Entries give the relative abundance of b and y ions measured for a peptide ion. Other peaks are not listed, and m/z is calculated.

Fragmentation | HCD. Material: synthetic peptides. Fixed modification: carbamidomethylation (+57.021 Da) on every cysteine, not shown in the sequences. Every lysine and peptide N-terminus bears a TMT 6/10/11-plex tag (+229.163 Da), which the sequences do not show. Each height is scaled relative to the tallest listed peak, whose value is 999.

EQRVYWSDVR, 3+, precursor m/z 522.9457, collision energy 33
175.1190:90[y1] 274.1874:519[y2] 322.1899:50[b3 2+] 359.2128:70[b1] 453.2558:20[b5 2+]
476.2463:40[y4] 487.2714:10[b2] 546.2954:10[b6 2+] 589.8114:20[b7 2+] 604.8122:120[y9 2+]
647.3249:999[b8 2+] 662.3256:40[y5] 696.8591:50[b9 2+] 825.3890:30[y6] 924.4574:20[y7]

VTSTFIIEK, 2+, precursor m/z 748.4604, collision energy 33
329.2386:999[b1] 376.2757:829[y1] 430.2863:400[b2] 505.3183:569[y2] 517.3184:250[b3]
618.4024:689[y3] 731.4865:360[y4] 765.4344:519[b5] 878.5185:679[b6] 979.6025:170[y6]
991.6025:280[b7] 1066.6345:180[y7] 1120.6451:210[b8] 1167.6823:490[y8]

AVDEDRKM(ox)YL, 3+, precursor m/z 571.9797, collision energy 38
132.1019:40[y1] 295.1652:100[y2] 301.2073:220[b1] 400.2757:160[b2] 458.2403:120[b6 2+]
478.2834:160[y5 2+] 515.3027:999[b3] 535.7969:220[y6 2+] 600.3182:200[y7 2+] 644.3453:300[b4]
759.3722:160[b5]

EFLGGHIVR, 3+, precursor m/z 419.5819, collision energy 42
175.1190:440[y1] 262.6688:130[y4 2+] 274.1874:240[y2] 291.1795:20[y5 2+] 319.6903:20[y6 2+]
359.2128:999[b1] 387.2714:450[y3] 506.2812:629[b2] 524.3303:60[y4] 581.3518:60[y5]
619.3653:110[b3] 638.3733:190[y6] 676.3867:180[b4] 733.4082:120[b5] 751.4573:30[y7]
898.5258:10[y8]

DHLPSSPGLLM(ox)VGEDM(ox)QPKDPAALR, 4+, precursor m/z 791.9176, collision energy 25
175.1190:31[y1] 298.1737:31[b3 2+] 359.2401:31[y3] 390.2161:62[b5 2+] 433.7321:125[b6 2+]
482.2561:94[b2] 510.7692:250[b8 2+] 527.3300:312[y5] 548.8375:125[y8 2+] 567.3113:562[b9 2+]
591.3118:31[y14 3+] 595.3401:375[b3] 623.8533:593[b10 2+] 640.3237:62[y15 3+] 678.0183:125[y16 3+]
686.3845:94[y10 2+] 697.3710:562[b11 2+] 743.8979:94[y11 2+] 746.9052:437[b12 2+] 767.0711:718[y19 3+]
775.4160:94[b13 2+] 779.4249:62[b5] 796.0818:94[y20 3+] 808.4192:125[y12 2+] 836.9299:999[y13 2+]
839.9372:31[b14 2+] 857.4434:281[y22 3+] 866.4570:343[b6] 880.1134:94[b20 3+] 886.4641:500[y14 2+]
895.1381:31[y23 3+] 897.4507:31[b15 2+] 936.1434:31[b22 3+] 959.9818:687[y15 2+] 1016.5239:375[y16 2+]
1020.5312:62[b8] 1034.9977:62[b17 2+] 1073.0659:62[y17 2+] 1101.5767:125[y18 2+] 1133.6152:94[b9]
1150.1030:281[y19 2+] 1193.6190:31[y20 2+] 1237.1350:31[y21 2+] 1246.6993:62[b10]

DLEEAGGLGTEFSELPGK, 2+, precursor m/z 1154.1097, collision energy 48
345.1971:999[b1] 376.2757:220[y1] 433.2972:100[y2] 458.2812:280[b2] 530.3500:420[y3]
587.3238:420[b3] 643.4340:40[y4] 716.3664:310[b4] 787.4035:120[b5] 844.4250:110[b6]
901.4465:190[b7] 1014.5305:30[b8] 1071.5520:30[b9]

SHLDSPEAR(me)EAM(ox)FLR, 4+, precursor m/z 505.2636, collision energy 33
175.1190:100[y1] 227.6342:240[b2 2+] 284.1762:70[b3 2+] 317.2022:100[b1] 341.6897:719[b4 2+]
385.2057:210[b5 2+] 417.2168:160[y10 3+] 446.2274:30[y11 3+] 454.2611:999[b2] 498.2534:60[b7 2+]
512.2739:160[y8 2+] 528.5944:20[b12 3+] 567.3452:40[b3] 576.7952:70[y9 2+] 625.3215:370[y10 2+]
668.8375:400[y11 2+] 682.3721:70[b4] 726.3510:340[y12 2+] 769.4042:50[b5] 782.8931:30[y13 2+]

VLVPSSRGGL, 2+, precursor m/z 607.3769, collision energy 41
132.1019:80[y1] 189.1234:70[y2] 329.2386:659[b1] 402.2459:30[y4] 442.3227:909[b2]
484.8082:80[b7 2+] 489.2780:40[y5] 513.3189:30[b8 2+] 541.3911:999[b3] 541.8296:50[b9 2+]
576.3100:40[y6] 673.3628:729[y7] 725.4759:130[b5] 772.4312:460[y8] 812.5079:60[b6]
885.5153:639[y9]

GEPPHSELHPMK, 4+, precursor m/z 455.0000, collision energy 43
287.1917:130[b1] 302.6881:90[y3 2+] 371.2176:10[y4 2+] 374.2030:270[b5 2+] 376.2757:609[y1]
416.2343:999[b2] 417.7190:220[b6 2+] 482.2403:170[b7 2+] 507.3162:619[y2] 513.2870:490[b3]
538.7823:30[b8 2+] 604.3690:380[y3] 610.3398:30[b4] 747.3987:20[b5] 834.4307:10[b6]
963.4733:20[b7] 1076.5574:10[b8]

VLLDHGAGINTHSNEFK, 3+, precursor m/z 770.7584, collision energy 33
329.2386:340[b1] 376.2757:549[y1] 404.2499:170[b5 2+] 432.7607:400[b6 2+] 442.3227:220[b2]
468.2792:270[b7 2+] 495.7639:400[y6 2+] 496.7899:819[b8 2+] 523.3442:380[y2] 546.2878:140[y7 2+]
553.3320:190[b9 2+] 555.4067:160[b3] 603.3093:160[y8 2+] 610.3535:500[b10 2+] 652.3867:490[y3]
659.8513:50[y9 2+] 660.8773:310[b11 2+] 670.4337:909[b4] 688.3620:120[y10 2+] 723.8806:60[y11 2+]
729.4067:200[b12 2+] 752.3913:250[y12 2+] 766.4297:549[y4] 772.9228:130[b13 2+] 807.4926:250[b5]
820.9208:460[y13 2+] 853.4617:999[y5] 864.5141:120[b6] 894.4655:150[b15 2+] 935.5512:160[b7]
967.9998:70[b16 2+] 990.5206:320[y6] 991.5183:240[y16 2+] 1091.5682:140[y7] 1105.6567:110[b9]
1205.6112:160[y8] 1219.6996:90[b10] 1375.7168:70[y10]